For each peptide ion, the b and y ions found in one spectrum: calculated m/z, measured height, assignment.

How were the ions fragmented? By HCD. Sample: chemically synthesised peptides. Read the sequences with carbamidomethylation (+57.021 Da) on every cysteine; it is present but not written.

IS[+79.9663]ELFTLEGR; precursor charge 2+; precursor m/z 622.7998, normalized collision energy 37
(175.119,0.270) "y1"
(232.140,0.380) "y2"
(281.090,0.040) "b2"
(361.183,0.140) "y3"
(474.267,0.210) "y4"
(575.315,0.660) "y5"
(722.383,1.000) "y6"
(835.467,0.390) "y7"
(964.510,0.130) "y8"

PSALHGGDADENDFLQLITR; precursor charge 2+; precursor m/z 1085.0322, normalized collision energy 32
(175.119,0.130) "y1"
(185.092,0.060) "b2"
(256.129,0.430) "b3"
(276.167,0.130) "y2"
(369.213,0.190) "b4"
(389.251,0.110) "y3"
(502.335,0.120) "y4"
(506.272,0.400) "b5"
(563.294,0.160) "b6"
(620.315,0.040) "b7"
(630.393,0.110) "y5"
(640.263,0.050) "b13++"
(735.342,0.170) "b8"
(743.477,0.070) "y6"
(770.339,0.010) "b15++"
(806.379,0.060) "b9"
(834.368,0.070) "b16++"
(890.546,0.390) "y7"
(900.929,1.000) "y16++"
(921.406,0.130) "b10"
(957.471,0.130) "y17++"
(992.990,0.110) "y18++"
(1005.573,0.060) "y8"
(1036.506,0.150) "y19++"
(1050.449,0.040) "b11"
(1119.616,0.160) "y9"
(1164.492,0.030) "b12"
(1248.658,0.330) "y10"
(1279.519,0.090) "b13"
(1363.685,0.160) "y11"
(1426.587,0.030) "b14"
(1434.722,0.300) "y12"
(1539.671,0.040) "b15"
(1549.749,0.100) "y13"
(1606.771,0.270) "y14"
(1663.792,0.920) "y15"
(1667.730,0.030) "b16"
(1780.814,0.010) "b17"
(1800.851,0.250) "y16"

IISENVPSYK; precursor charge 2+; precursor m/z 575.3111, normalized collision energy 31
(147.113,0.030) "y1"
(227.175,0.220) "b2"
(310.176,0.040) "y2"
(314.207,0.030) "b3"
(397.208,0.030) "y3"
(462.227,0.010) "y8++"
(494.261,0.790) "y4"
(518.769,0.040) "y9++"
(593.329,0.060) "y5"
(707.372,0.150) "y6"
(836.415,0.120) "y7"
(923.447,1.000) "y8"
(1036.531,0.120) "y9"

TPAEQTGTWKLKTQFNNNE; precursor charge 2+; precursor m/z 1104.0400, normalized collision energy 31
(199.108,0.579) "b2"
(262.103,0.158) "y2"
(270.145,0.684) "b3"
(376.146,0.263) "y3"
(399.187,1.000) "b4"
(490.189,0.316) "y4"
(527.246,0.842) "b5"
(628.294,0.316) "b6"
(637.258,0.316) "y5"
(685.315,0.158) "b7"
(765.316,0.105) "y6"
(785.915,0.053) "b14++"
(786.363,0.263) "b8"
(859.449,0.158) "b15++"
(866.364,0.211) "y7"
(904.950,0.105) "y15++"
(916.471,0.316) "b16++"
(969.471,0.158) "y16++"
(972.442,0.211) "b9"
(973.492,0.263) "b17++"
(994.459,0.579) "y8"
(1004.990,0.105) "y17++"
(1030.513,0.263) "b18++"
(1053.516,0.158) "y18++"
(1100.537,0.211) "b10"
(1107.543,0.368) "y9"
(1213.621,0.316) "b11"
(1235.638,0.316) "y10"
(1341.716,0.263) "b12"
(1421.717,0.211) "y11"
(1442.764,0.105) "b13"
(1570.822,0.158) "b14"
(1579.786,0.211) "y13"
(1680.834,0.158) "y14"
(1717.891,0.053) "b15"

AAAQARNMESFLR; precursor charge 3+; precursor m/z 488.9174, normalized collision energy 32
(143.081,0.190) "b2"
(175.119,0.080) "y1"
(214.119,0.020) "b3"
(288.203,0.020) "y2"
(342.177,0.010) "b4"
(435.271,0.030) "y3"
(522.303,0.180) "y4"
(526.769,0.040) "y8++"
(562.287,0.320) "y9++"
(626.317,0.360) "y10++"
(651.346,0.080) "y5"
(661.835,1.000) "y11++"
(683.358,0.030) "b7"
(697.354,0.250) "y12++"
(782.387,0.020) "y6"
(896.429,0.030) "y7"

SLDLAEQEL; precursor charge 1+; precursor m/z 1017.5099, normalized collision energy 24
(132.102,0.030) "y1"
(201.123,0.020) "b2"
(261.145,0.060) "y2"
(316.150,0.170) "b3"
(389.203,0.340) "y3"
(429.234,0.170) "b4"
(500.271,0.440) "b5"
(518.246,0.290) "y4"
(589.283,0.230) "y5"
(629.314,0.580) "b6"
(702.367,0.110) "y6"
(757.373,0.610) "b7"
(817.394,0.090) "y7"
(886.415,1.000) "b8"

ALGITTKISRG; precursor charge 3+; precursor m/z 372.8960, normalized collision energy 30
(185.128,0.150) "b2"
(232.140,0.020) "y2"
(242.150,0.020) "b3"
(280.679,0.120) "y5++"
(319.172,0.210) "y3"
(331.203,0.190) "y6++"
(381.727,0.640) "y7++"
(432.257,0.630) "y4"
(438.269,0.140) "y8++"
(466.780,1.000) "y9++"
(523.322,0.190) "y10++"
(560.352,0.450) "y5"
(661.399,0.480) "y6"
(762.447,0.650) "y7"
(875.531,0.010) "y8"
(932.552,0.020) "y9"

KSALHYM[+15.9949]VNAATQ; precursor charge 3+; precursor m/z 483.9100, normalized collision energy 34
(147.076,1.000) "y1"
(216.134,0.020) "b2"
(248.124,0.330) "y2"
(269.161,0.030) "b5++"
(287.171,0.010) "b3"
(350.692,0.050) "b6++"
(400.255,0.040) "b4"
(424.210,0.200) "b7++"
(473.744,0.140) "b8++"
(530.766,0.420) "b9++"
(537.314,0.130) "b5"
(566.284,0.400) "b10++"
(601.803,0.030) "b11++"
(700.378,0.080) "b6"
(847.413,0.050) "b7"
(946.482,0.030) "b8"
(1060.524,0.030) "b9"
(1131.562,0.020) "b10"

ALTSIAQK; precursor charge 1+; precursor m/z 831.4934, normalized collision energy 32
(185.128,0.180) "b2"
(275.171,0.370) "y2"
(286.176,0.220) "b3"
(346.208,1.000) "y3"
(373.208,0.380) "b4"
(459.293,0.210) "y4"
(486.292,0.280) "b5"
(546.325,0.250) "y5"
(557.329,0.180) "b6"
(647.372,0.370) "y6"